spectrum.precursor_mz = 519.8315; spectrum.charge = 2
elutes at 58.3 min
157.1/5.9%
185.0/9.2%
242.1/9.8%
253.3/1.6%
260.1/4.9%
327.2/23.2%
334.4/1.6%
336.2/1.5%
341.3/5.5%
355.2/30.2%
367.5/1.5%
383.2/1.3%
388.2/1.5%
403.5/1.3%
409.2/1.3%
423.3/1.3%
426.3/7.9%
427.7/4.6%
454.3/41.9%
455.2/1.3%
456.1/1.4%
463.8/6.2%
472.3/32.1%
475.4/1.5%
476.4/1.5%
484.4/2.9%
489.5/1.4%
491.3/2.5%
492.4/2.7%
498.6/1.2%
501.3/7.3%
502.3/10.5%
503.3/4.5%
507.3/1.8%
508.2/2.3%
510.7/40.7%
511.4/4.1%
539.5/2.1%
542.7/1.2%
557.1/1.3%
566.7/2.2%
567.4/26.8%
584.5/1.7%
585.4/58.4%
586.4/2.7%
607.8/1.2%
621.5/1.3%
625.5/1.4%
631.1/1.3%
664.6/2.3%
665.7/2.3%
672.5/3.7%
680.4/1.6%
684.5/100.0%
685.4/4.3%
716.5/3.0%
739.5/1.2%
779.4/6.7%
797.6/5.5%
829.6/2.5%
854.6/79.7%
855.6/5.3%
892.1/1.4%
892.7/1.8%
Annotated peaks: 260.1 = y2; 472.3 = y4; 585.4 = y5; 684.5 = y6; 797.6 = y7; 854.6 = y8; 427.7 = y8²⁺; 484.4 = y9²⁺; 185.0 = b2; 242.1 = b3; 355.2 = b4; 454.3 = b5; 567.4 = b6; 157.1 = a2; 327.2 = a4; 426.3 = a5; 510.7 = p-H2O²⁺; 586.4 = y5 isotope; 685.4 = y6 isotope; 855.6 = y8 isotope
Top hit: AIGLVIPDLK (firm, 99%)
Modifications: none | Elemental formula: C49H87N11O13 | Monoisotopic mass: 1037.6485 Da | Precursor error: -0.0 ppm | Bond coverage: 7 of 9 | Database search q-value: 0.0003 | Stretches of unproven order: P7-D8, L9-K10

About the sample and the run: Sample details: run type: fraction series; organism: Methanosaeta and Candidatus Velamenicoccus archaeovorus (enrichment culture); material: cells; medium: methanogenic medium with limonene as carbon source; fraction: gel slice 10. Peptides were produced with trypsin as the protease. The peptide ions were fragmented by CID; the mass spectrometer was LTQ Orbitrap Velos. Fragment masses are of low resolution, good to about 0.5 m/z.